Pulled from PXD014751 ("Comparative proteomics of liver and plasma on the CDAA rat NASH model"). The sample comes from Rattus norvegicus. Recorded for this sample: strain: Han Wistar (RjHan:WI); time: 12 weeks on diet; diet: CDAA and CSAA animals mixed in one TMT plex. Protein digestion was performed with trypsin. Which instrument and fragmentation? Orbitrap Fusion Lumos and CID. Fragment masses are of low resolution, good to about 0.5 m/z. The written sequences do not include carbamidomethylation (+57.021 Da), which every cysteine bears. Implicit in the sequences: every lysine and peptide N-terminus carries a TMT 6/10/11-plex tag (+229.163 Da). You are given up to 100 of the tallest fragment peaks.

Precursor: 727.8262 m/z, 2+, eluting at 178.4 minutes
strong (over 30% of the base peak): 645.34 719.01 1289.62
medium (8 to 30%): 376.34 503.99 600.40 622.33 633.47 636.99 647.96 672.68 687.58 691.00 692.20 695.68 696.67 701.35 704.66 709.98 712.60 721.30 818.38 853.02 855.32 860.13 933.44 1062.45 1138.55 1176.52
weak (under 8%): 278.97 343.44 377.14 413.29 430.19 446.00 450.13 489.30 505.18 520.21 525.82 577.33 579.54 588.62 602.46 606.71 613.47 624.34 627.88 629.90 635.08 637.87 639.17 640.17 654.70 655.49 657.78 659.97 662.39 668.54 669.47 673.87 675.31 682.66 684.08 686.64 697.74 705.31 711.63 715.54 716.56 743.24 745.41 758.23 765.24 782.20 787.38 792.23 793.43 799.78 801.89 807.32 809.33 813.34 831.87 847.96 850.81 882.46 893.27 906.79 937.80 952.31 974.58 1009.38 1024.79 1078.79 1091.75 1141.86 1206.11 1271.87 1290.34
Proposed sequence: SPWSMDENLM[Oxidation]
Estimated probability: 99%
Formula: C59[13C]4H96N13[15N]O21S2
Calculated monoisotopic mass: 1453.6420 Da
Mass error: -2.9 ppm
Share of listed intensity explained: 28%
Backbone bonds with an ion: 7 of 9
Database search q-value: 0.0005
Protein: Argininosuccinate synthase (Ass1, P09034)
Measured neutral mass: 1453.638 Da
Ions assigned: 600.40 [b_3]; 719.01 [parent-H2O++]; 818.38 [b_5]; 855.32 [y_7]; 933.44 [b_6]; 1062.45 [b_7]; 1138.55 [y_9]; 1176.52 [b_8]; 1289.62 [b_9]